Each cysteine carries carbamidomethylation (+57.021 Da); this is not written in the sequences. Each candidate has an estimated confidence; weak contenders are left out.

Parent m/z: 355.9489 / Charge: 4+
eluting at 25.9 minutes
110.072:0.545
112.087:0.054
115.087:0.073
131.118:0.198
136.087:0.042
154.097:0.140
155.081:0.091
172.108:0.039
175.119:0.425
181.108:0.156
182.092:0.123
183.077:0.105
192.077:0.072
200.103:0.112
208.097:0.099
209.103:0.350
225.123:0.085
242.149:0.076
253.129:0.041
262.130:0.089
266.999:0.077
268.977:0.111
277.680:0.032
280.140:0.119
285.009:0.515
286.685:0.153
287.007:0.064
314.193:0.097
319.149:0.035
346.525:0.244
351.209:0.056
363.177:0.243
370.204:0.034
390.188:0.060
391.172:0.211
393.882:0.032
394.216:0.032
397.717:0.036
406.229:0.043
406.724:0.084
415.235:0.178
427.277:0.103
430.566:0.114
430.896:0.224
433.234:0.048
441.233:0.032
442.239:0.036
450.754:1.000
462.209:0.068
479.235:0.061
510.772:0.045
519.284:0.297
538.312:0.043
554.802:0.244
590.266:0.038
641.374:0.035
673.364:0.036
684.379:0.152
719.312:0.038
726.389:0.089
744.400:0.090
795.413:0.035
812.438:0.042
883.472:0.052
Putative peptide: LQAAHAQEQIRR - confident
Modified residues: none
Molecular formula: C59H101N23O18
Precursor error: -2.1 ppm
Protein: Alpha-S1-casein (CSN1S1, P47710)
Location: 114-125
Species: Homo sapiens
Neutral mass: 1419.766 Da
Matched peaks: 110.072: Imm-H, 112.087: Imm-R-NH3, 172.108: int QA-CO, 175.119: y1, 181.108: int AH-CO, 200.103: int QA, 209.103: int AH, 225.123: b2-NH3, 242.149: b2, 280.140: int AAH, 286.685: y4++, 314.193: y2-NH3, 346.525: y8+++, 351.209: y5++, 370.204: y9+++, 393.882: y10+++, 394.216: y10+++ M+1, 406.229: y6-H2O++, 406.724: y6-NH3++, 415.235: y6++, 427.277: y3-NH3, 442.239: y7-NH3++, 450.754: y7++, 510.772: y8-NH3++, 519.284: y8++, 554.802: y9++, 684.379: y5-NH3, 812.438: y6-NH3, 883.472: y7-NH3

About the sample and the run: Sample origin: Homo sapiens. The experiment used HCD for fragmentation.